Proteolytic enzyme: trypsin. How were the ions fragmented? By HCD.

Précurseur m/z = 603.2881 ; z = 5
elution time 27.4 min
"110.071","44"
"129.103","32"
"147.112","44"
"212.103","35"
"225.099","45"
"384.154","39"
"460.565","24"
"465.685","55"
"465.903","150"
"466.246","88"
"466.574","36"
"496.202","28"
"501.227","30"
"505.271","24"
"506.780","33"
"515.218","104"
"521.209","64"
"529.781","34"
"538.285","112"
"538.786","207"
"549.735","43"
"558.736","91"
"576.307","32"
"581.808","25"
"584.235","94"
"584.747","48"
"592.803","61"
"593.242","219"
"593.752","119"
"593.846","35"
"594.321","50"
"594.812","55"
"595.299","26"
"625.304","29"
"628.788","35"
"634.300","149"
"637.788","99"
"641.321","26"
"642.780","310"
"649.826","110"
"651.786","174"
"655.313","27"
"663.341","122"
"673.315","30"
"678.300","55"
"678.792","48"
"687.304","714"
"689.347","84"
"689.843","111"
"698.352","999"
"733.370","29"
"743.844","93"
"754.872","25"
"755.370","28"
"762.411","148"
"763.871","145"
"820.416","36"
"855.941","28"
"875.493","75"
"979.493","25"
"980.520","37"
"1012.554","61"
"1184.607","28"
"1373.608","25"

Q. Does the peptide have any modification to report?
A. The answer is no.

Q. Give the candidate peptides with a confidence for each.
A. TMHGHDHNVSSVAIMPNGDHIVSASRDK 99%

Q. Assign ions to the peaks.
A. [(110.07, "imm H"), (129.10, "y1-H2O"), (147.11, "y1"), (212.10, "PN internal"), (384.15, "PNGD internal"), (465.69, "b8++"), (465.90, "y13+++"), (505.27, "y4"), (506.78, "y9++"), (515.22, "b9++"), (521.21, "PNGDH internal"), (549.74, "b10-H2O++"), (558.74, "b10++"), (576.31, "y5"), (592.80, "y11++"), (593.24, "b11-H2O++"), (642.78, "b12-H2O++"), (649.83, "y12++"), (651.79, "b12++"), (663.34, "y6"), (678.30, "b13-H2O++"), (678.79, "b13-NH3++"), (687.30, "b13++"), (689.35, "y13-H2O++"), (689.84, "y13-NH3++"), (698.35, "y13++"), (743.84, "b14++"), (754.87, "y14-H2O++"), (755.37, "y14-H2O++ iso1"), (762.41, "y7"), (763.87, "y14++"), (820.42, "y15++"), (875.49, "y8"), (1012.55, "y9"), (1184.61, "y11"), (1373.61, "b13")]

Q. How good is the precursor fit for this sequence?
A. The mass error is -1.6 ppm, as the calculated m/z is 603.2891.

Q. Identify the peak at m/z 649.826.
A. For m/z 649.826, the assignment is y12++: the last 12 residues (NGDHIVSASRDK), charge 2+.

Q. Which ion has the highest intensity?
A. Peak m/z 698.352 -> y13++: the last 13 residues (PNGDHIVSASRDK), charge 2+.

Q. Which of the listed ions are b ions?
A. b8, b9, b10, b12, b13 and b14.